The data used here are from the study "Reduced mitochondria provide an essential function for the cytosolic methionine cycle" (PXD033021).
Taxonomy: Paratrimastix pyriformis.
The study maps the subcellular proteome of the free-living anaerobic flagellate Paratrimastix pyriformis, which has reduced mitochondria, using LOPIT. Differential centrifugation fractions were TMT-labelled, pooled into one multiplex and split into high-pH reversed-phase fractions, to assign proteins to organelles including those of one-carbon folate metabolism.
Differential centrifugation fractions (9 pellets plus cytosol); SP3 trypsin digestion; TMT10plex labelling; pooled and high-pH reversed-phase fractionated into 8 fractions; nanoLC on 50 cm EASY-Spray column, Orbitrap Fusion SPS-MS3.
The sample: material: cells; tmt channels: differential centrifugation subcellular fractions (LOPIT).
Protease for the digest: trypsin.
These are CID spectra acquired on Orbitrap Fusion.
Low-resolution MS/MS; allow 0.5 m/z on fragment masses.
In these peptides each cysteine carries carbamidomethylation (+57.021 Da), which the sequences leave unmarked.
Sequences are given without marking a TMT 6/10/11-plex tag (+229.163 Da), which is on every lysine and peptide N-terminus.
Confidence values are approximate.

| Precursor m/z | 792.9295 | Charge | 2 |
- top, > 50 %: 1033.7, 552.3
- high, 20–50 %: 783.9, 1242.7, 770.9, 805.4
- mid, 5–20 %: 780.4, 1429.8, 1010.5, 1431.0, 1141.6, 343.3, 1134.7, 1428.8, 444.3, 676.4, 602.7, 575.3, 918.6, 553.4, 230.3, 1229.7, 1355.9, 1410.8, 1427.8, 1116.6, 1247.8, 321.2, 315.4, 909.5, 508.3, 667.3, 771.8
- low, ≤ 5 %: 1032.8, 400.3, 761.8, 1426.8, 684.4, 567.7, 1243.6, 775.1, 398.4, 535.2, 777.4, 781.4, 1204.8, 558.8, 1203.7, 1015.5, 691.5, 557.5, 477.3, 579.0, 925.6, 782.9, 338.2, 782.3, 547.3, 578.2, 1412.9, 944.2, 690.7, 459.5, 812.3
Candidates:
#1 LTMTELDTIYR 0.99
Mods: only the fixed ones
Theoretical neutral mass: 1583.8432 Da
Mass error: +0.8 ppm
Backbone bonds with an ion: 10 of 10
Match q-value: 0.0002
Taxon: Paratrimastix pyriformis
Observed mass: 1583.844 Da
Ion assignments:
315.4: a1
321.2: y2-17
338.2: y2
343.3: b1
444.3: b2
535.2: y4-17
547.3: a3
552.3: y4
553.4: y4 iso1
557.5: b3-18
575.3: b3
667.3: y5
676.4: b4
777.4: a5
780.4: y6
781.4: y6 iso1
783.9: precursor-18^2
805.4: b5
909.5: y7
918.6: b6
1010.5: y8
1015.5: b7-18
1033.7: b7
1116.6: b8-18
1134.7: b8
1141.6: y9
1229.7: b9-18
1242.7: y10
1243.6: y10 iso1
1247.8: b9
1410.8: b10